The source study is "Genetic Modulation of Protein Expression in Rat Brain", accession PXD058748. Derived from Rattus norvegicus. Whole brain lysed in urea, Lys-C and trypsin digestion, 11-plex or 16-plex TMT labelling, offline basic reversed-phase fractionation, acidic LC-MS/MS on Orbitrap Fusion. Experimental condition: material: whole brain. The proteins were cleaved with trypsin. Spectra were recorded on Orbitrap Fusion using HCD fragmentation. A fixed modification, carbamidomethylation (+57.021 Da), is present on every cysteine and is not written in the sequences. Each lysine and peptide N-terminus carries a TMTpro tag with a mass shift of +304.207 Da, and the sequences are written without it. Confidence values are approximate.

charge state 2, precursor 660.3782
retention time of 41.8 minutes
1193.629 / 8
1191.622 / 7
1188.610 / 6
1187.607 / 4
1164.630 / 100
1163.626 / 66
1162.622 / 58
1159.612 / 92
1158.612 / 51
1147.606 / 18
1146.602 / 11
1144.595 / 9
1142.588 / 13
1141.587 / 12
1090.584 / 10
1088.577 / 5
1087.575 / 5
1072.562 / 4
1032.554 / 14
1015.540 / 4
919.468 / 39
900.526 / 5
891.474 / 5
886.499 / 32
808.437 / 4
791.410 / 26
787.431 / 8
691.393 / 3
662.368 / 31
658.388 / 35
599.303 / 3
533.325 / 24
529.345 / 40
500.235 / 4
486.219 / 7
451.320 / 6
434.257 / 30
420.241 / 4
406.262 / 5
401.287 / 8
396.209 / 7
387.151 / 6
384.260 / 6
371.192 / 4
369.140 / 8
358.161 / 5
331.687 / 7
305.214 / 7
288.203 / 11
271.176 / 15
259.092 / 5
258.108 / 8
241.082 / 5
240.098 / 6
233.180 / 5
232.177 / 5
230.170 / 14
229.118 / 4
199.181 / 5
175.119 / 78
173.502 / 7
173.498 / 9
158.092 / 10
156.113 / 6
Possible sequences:
1. EVEEQLIR: 99%
Formula: C51[13C]7H99N13[15N]2O19 | Monoisotopic mass: 1318.7417 Da | From protein: Chondroitin sulfate proteoglycan 4 (Cspg4, Q00657) | Residues: 1428-1435 | Taxon: Rattus norvegicus | Stretches of unproven order: none
Annotated peaks: y1-NH3 (158.09) | y1 (175.12) | y2-NH3 (271.18) | y2 (288.20) | whole tag (305.21) | internal VEE (358.16) | internal EEQ-H2O (369.14) | internal EQL (371.19) | y3-NH3 (384.26) | internal EEQ (387.15) | y3 (401.29) | a1 (406.26) | b1 (434.26) | internal VEEQ (486.22) | internal EEQL (500.24) | y4 (529.35) | b2 (533.33) | y5 (658.39) | b3 (662.37) | y6 (787.43) | b4 (791.41) | y7 (886.50) | a5 (891.47) | b5 (919.47) | b6 (1032.55)